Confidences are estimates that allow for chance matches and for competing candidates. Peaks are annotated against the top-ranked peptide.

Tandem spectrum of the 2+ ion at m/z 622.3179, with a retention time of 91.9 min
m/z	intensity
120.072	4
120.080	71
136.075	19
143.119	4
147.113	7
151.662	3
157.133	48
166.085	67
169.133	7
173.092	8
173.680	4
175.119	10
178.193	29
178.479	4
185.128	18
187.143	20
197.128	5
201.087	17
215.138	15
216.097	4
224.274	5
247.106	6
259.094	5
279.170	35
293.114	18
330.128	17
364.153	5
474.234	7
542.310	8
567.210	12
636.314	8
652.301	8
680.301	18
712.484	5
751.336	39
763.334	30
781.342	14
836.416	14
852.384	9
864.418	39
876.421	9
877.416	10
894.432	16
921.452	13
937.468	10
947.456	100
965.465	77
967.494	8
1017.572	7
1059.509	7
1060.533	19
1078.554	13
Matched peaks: {"y1": 166.085, "y2": 279.170, "y9": 1059.509, "b2": 185.128, "b6": 636.314, "b7": 751.336, "b8": 864.418, "b9": 965.465, "b10": 1078.554, "b9-H2O": 947.456, "b9-H2O²⁺": 474.234, "b10-H2O": 1060.533, "a2": 157.133, "a9": 937.468, "int. IT-CO": 187.143, "int. IT-H2O": 197.128, "int. IT": 215.138, "immonium F": 120.080}
Call: ALGQEHDITLF
Certainty: 99%
Elemental formula: C56H86N14O18
Precursor error: -2.6 ppm
Backbone bonds with an ion: 6 of 10
Protein: Chloride intracellular channel protein 6 (CLIC6, Q96NY7)
Species: Homo sapiens
Specificity: one end was not made by the enzyme
Residues the ladder does not order: A1-L2, G3-H6

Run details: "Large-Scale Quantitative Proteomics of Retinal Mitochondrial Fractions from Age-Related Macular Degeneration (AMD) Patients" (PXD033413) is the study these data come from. The sample was obtained from Homo sapiens. Sample conditions: material: retinal pigment epithelium, organelle-enriched fraction; clinical group: no AMD (Minnesota Grading System stage 1). Digest: trypsin. Tandem mass spectra were obtained on Orbitrap Fusion Lumos.